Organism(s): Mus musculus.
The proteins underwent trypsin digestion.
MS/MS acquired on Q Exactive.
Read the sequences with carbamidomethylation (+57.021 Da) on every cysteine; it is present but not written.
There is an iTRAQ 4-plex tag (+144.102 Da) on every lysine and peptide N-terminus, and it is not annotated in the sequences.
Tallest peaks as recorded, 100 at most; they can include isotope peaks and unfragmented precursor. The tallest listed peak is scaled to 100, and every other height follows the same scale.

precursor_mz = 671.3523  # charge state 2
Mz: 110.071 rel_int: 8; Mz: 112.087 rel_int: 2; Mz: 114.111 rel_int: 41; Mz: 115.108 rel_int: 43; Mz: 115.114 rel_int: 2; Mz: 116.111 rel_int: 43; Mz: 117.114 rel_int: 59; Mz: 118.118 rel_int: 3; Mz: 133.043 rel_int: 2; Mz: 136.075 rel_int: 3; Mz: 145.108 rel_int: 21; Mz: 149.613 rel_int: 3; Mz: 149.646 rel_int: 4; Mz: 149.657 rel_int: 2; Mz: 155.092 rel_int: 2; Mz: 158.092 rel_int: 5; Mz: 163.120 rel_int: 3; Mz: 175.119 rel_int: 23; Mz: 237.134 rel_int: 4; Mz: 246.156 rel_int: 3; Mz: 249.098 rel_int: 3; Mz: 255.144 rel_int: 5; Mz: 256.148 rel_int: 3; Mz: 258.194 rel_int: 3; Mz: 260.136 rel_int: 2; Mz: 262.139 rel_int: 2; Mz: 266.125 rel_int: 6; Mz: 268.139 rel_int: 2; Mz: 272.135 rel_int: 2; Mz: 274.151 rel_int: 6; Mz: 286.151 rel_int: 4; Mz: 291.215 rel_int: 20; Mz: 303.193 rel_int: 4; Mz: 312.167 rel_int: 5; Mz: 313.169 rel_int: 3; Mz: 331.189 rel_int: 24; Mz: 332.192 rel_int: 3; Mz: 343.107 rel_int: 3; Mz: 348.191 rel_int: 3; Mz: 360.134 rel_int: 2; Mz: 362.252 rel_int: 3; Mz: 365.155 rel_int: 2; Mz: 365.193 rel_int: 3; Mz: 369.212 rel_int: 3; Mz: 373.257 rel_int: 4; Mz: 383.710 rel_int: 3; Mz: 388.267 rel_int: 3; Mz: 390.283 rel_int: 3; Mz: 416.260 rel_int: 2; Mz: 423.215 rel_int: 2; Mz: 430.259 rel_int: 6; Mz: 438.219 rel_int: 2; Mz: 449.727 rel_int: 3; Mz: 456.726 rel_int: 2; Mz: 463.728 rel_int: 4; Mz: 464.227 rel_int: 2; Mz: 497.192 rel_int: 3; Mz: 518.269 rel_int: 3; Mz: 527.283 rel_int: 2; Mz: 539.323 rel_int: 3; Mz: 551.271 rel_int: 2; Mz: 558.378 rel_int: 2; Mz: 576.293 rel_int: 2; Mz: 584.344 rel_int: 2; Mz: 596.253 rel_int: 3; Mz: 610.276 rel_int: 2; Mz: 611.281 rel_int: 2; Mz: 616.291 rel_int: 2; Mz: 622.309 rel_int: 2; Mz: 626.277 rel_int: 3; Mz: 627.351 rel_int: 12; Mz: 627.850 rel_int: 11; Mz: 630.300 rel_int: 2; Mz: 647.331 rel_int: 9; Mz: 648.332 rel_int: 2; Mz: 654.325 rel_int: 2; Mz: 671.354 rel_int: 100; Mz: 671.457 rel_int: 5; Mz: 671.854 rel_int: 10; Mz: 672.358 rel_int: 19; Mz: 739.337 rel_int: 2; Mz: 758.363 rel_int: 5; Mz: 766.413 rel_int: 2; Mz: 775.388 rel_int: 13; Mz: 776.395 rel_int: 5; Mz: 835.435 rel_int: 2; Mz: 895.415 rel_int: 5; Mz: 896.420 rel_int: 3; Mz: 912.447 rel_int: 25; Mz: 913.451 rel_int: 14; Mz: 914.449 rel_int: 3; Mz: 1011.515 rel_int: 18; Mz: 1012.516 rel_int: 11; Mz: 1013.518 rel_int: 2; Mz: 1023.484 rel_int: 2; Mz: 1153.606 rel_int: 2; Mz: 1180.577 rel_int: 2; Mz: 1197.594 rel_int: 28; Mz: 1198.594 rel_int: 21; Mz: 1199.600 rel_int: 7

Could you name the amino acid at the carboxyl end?
Residue: arginine (R).

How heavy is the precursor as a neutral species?
Taking the proton mass 1.00728 off the m/z and then multiplying by 2 gives 1340.690 Da.

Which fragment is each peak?
immonium H at 110.071; immonium R-NH3 at 112.087; tag reporter at 114.111; tag reporter at 115.108; tag reporter at 115.114; tag reporter at 116.111; tag reporter at 117.114; tag reporter+i at 118.118; immonium C(cam) at 133.043; cleaved tag at 145.108; y1-NH3 at 158.092; y1 at 175.119; internal VH at 237.134; internal HQ at 266.125; y2-NH3 at 286.151; a1 at 303.193; b1 at 331.189; b1+i at 332.192; b4²⁺ at 348.191; internal QAC at 360.134; internal VHQ at 365.193; b5²⁺ at 383.710; y3 at 416.260; b2 at 430.259; y7²⁺ at 456.726; b6²⁺ at 463.728; b6²⁺+i at 464.227; internal HQAC at 497.192; a3 at 539.323; y4 at 576.293; y5-NH3 at 630.300; y5 at 647.331; y5+i at 648.332; precursor²⁺ at 671.354; precursor²⁺+i at 671.854; y6-NH3 at 758.363; b5 at 766.413; y6 at 775.388; y6+i at 776.395; y7-NH3 at 895.415; y7-NH3+i at 896.420; y7 at 912.447; y7+i at 913.451; y7+2i at 914.449; y8 at 1011.515; y8+i at 1012.516; y8+2i at 1013.518

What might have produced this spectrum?
  WVHQACLQR (0.99)

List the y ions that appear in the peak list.
y1, y3, y4, y5, y6, y7 and y8.

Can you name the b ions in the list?
b1, b2, b4, b5 and b6.

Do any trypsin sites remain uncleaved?
No missed sites.